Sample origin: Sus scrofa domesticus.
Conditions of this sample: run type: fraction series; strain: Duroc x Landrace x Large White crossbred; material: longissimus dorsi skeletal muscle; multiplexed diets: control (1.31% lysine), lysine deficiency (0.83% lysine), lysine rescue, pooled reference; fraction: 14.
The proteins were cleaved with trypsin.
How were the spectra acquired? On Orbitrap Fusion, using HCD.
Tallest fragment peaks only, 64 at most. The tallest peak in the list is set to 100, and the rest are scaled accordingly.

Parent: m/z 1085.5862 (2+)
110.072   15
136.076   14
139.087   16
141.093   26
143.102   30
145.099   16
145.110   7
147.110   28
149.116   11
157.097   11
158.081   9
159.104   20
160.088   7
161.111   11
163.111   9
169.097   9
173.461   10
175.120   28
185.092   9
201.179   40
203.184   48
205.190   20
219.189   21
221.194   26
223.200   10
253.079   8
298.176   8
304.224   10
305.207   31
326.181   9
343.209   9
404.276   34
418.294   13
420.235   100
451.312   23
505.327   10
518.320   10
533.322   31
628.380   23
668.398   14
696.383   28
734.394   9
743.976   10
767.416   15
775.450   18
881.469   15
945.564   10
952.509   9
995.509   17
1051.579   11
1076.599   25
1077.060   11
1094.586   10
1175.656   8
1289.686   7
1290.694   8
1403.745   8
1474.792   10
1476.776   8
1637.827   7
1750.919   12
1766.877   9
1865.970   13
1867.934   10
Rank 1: [+304.2054]-VNGSEQTVVAFFIMPAR
Assignment confidence: near certain, 99%
PTMs: an iTRAQ 8-plex tag on the N-terminus
Elemental formula: C91[13C]7H156N25[15N]O27S
Precursor error: +0.9 ppm
Precursor neutral mass: 2169.158 Da
Order taken from the database: G3-V8, F12-M14, P15-A16
Identified fragments:
110.072   15 unknown
136.076   14 unknown
139.087   16 unknown
141.093   26 unknown
143.102   30 unknown
145.099   16 unknown
145.110   7 unknown
147.110   28 unknown
149.116   11 unknown
157.097   11 unknown
158.081   9 unknown
159.104   20 unknown
160.088   7 unknown
161.111   11 unknown
163.111   9 unknown
169.097   9 unknown
173.461   10 unknown
175.120   28 y1
185.092   9 unknown
201.179   40 unknown
203.184   48 unknown
205.190   20 unknown
219.189   21 unknown
221.194   26 unknown
223.200   10 unknown
253.079   8 unknown
298.176   8 unknown
304.224   10 unknown
305.207   31 unknown
326.181   9 y3-NH3
343.209   9 y3
404.276   34 b1
418.294   13 unknown
420.235   100 unknown
451.312   23 unknown
505.327   10 unknown
518.320   10 b2
533.322   31 unknown
628.380   23 unknown
668.398   14 unknown
696.383   28 unknown
734.394   9 y6
743.976   10 unknown
767.416   15 unknown
775.450   18 unknown
881.469   15 y7
945.564   10 unknown
952.509   9 y8
995.509   17 unknown
1051.579   11 y9
1076.599   25 precursor-H2O 2+
1077.060   11 precursor-NH3 2+
1094.586   10 unknown
1175.656   8 unknown
1289.686   7 b10
1290.694   8 b10 isotope
1403.745   8 unknown
1474.792   10 unknown
1476.776   8 unknown
1637.827   7 unknown
1750.919   12 unknown
1766.877   9 y16
1865.970   13 unknown
1867.934   10 unknown